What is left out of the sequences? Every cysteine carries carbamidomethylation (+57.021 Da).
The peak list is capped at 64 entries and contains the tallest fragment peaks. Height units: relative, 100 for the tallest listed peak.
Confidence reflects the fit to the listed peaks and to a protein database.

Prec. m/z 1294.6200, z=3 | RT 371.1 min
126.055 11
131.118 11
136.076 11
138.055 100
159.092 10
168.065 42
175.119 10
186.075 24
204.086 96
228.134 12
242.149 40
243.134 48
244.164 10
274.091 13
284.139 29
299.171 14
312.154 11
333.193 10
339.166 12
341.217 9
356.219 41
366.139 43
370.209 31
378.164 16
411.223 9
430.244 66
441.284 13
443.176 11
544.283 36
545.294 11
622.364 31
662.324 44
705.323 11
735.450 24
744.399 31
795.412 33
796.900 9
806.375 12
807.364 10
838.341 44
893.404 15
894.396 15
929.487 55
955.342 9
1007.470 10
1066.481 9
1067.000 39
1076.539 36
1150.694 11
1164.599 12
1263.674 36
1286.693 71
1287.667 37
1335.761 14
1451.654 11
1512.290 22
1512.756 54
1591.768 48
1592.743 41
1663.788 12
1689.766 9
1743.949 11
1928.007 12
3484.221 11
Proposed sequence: LQGAVPFVHTNVPQSM[+15.9949]FSYDCSNPLFGQTVNPWK
Certainty: probable
Modifications: oxidation on M16
Formula: C176H257N45O51S2
Mass error: +1.0 ppm
Protein match: Fatty-acid amide hydrolase 1 (FAAH, O00519)
Precursor neutral mass: 3880.838 Da
Order not fixed by the main ion series: L1-Q2, V5-N11, P13-N23, P24-L25, G27-Q28, T29-V30, W33-K34
Peak identities:
126.055 11 n/a
131.118 11 n/a
136.076 11 imm. Y
138.055 100 n/a
159.092 10 imm. W
168.065 42 n/a
175.119 10 n/a
186.075 24 n/a
204.086 96 n/a
228.134 12 internal GAV
242.149 40 b_2
243.134 48 n/a
244.164 10 n/a
274.091 13 n/a
284.139 29 n/a
299.171 14 b_3
312.154 11 n/a
333.193 10 y_2
339.166 12 n/a
341.217 9 n/a
356.219 41 n/a
366.139 43 n/a
370.209 31 b_4
378.164 16 n/a
411.223 9 n/a
430.244 66 y_3
441.284 13 n/a
443.176 11 n/a
544.283 36 y_4
545.294 11 n/a
622.364 31 n/a
662.324 44 n/a
705.323 11 n/a
735.450 24 n/a
744.399 31 y_6
795.412 33 n/a
796.900 9 n/a
806.375 12 n/a
807.364 10 n/a
838.341 44 n/a
893.404 15 n/a
894.396 15 n/a
929.487 55 y_8
955.342 9 n/a
1007.470 10 n/a
1066.481 9 n/a
1067.000 39 n/a
1076.539 36 y_9
1150.694 11 n/a
1164.599 12 b_11
1263.674 36 b_12
1286.693 71 y_11
1287.667 37 n/a
1335.761 14 n/a
1451.654 11 n/a
1512.290 22 n/a
1512.756 54 n/a
1591.768 48 n/a
1592.743 41 n/a
1663.788 12 n/a
1689.766 9 n/a
1743.949 11 n/a
1928.007 12 n/a
3484.221 11 n/a

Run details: Material from Homo sapiens was analysed. Sample details: material: ejaculated spermatozoa. The peptides result from digestion with trypsin. The fragments were produced by HCD.